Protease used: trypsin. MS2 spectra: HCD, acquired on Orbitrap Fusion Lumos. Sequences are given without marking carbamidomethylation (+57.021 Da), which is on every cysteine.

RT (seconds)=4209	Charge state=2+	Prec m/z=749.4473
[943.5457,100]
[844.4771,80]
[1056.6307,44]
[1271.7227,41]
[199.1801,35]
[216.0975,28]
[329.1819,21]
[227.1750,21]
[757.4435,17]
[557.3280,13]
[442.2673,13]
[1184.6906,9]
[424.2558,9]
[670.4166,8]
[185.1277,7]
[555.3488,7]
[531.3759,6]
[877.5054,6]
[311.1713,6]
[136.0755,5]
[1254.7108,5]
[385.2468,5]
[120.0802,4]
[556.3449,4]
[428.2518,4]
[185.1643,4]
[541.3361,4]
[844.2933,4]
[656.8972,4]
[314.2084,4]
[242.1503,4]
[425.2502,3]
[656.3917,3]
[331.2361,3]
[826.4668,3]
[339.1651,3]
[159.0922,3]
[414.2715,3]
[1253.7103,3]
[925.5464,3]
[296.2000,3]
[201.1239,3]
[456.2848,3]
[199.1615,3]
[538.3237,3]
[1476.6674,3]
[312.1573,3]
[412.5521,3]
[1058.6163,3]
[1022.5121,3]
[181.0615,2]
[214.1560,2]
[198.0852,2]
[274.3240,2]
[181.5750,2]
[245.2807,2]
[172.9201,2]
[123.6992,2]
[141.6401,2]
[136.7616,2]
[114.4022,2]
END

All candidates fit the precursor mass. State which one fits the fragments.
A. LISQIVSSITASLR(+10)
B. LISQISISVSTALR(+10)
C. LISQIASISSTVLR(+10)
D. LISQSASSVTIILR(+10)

The peptide is LISQIVSSITASLR(+10) (A). Matched b and y ions stand at 15 for A, 11 for B, 9 for C and 7 for D.

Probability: 99%
Peak annotations: 185.1277 -> y1, 199.1801 -> a2, 201.1239 -> IS internal, 214.1560 -> QI-CO internal, 216.0975 -> SQ internal, 227.1750 -> b2, 242.1503 -> QI internal, 296.2000 -> b3-H2O, 311.1713 -> ISQ-H2O internal, 314.2084 -> b3, 329.1819 -> ISQ internal, 385.2468 -> y3, 414.2715 -> a4, 424.2558 -> b4-H2O, 428.2518 -> SQIV internal, 442.2673 -> b4, 456.2848 -> y4, 538.3237 -> b5-NH3, 555.3488 -> b5, 557.3280 -> y5, 670.4166 -> y6, 757.4435 -> y7, 826.4668 -> y8-H2O, 844.4771 -> y8, 925.5464 -> y9-H2O, 943.5457 -> y9, 1056.6307 -> y10, 1184.6906 -> y11, 1253.7103 -> y12-H2O, 1271.7227 -> y12